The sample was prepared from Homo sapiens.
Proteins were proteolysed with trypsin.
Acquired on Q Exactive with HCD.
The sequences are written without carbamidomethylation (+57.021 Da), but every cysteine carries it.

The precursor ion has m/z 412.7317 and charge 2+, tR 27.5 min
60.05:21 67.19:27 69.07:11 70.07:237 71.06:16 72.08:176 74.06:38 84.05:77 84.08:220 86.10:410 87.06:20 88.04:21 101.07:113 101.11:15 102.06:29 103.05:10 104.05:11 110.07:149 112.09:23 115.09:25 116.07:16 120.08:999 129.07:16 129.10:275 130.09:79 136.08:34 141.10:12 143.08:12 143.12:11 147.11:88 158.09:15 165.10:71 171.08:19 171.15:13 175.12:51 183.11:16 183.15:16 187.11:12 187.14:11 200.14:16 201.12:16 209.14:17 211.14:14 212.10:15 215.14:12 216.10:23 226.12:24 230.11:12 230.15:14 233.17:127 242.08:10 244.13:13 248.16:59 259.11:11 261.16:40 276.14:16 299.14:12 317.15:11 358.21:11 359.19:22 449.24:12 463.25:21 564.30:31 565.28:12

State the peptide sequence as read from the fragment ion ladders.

Since the precursor at m/z 412.7317 has charge 2+, its neutral mass is 823.449 Da.

From a start of water plus a proton (19.018), the y ions read from the C-terminal end:
y1 147.11: +128.09 = K
y2 248.16: +101.05 = T
y4 463.25: +215.09 = a gap that fits N + T, or Q + S (order open)
y5 564.30: +101.05 = T
Final y -> MH+: 260.16 = a gap that fits F + L/I (order open)

b series, read from the N-terminus, beginning at a proton (1.007):
b2 261.16: +260.15 = a gap that fits F + L/I (order open)
b4 449.24: +188.08 = a gap that fits G + M, or S + T (order open)
Last b -> MH+ - H2O (whole peptide): 357.21 = a gap that this step does not resolve

Joining the ladders at b 449.24 and y 463.25: 87.03 = S
Joining the ladders at b 449.24 and y 248.16: 128.06 = Q

Result: [260.15 Da]TSQTK, incomplete where a mass is shown.

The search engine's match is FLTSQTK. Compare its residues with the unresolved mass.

- FL: calculated 260.152, observed 260.15
Its calculated mass is 823.444 Da, and the precursor gives 823.449.

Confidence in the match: 0.98
Interpreted peaks: 147.11 is y1, 248.16 is y2, 463.25 is y4, 564.30 is y5, 261.16 is b2, 449.24 is b4, 129.10 is y1-H2O, 130.09 is y1-NH3, 230.15 is y2-H2O, 358.21 is y3-H2O, 359.19 is y3-NH3, 233.17 is a2, 187.14 is internal LT-CO, 212.10 is internal QT-H2O, 215.14 is internal LT, 216.10 is internal SQ, 230.11 is internal QT, 299.14 is internal TSQ-H2O, 317.15 is internal TSQ, 60.05 is Imm-S, 74.06 is Imm-T, 84.05 is Imm-Q-NH3, 84.08 is Imm-K-NH3, 86.10 is Imm-L/I, 101.07 is Imm-Q, 101.11 is Imm-K, 120.08 is Imm-F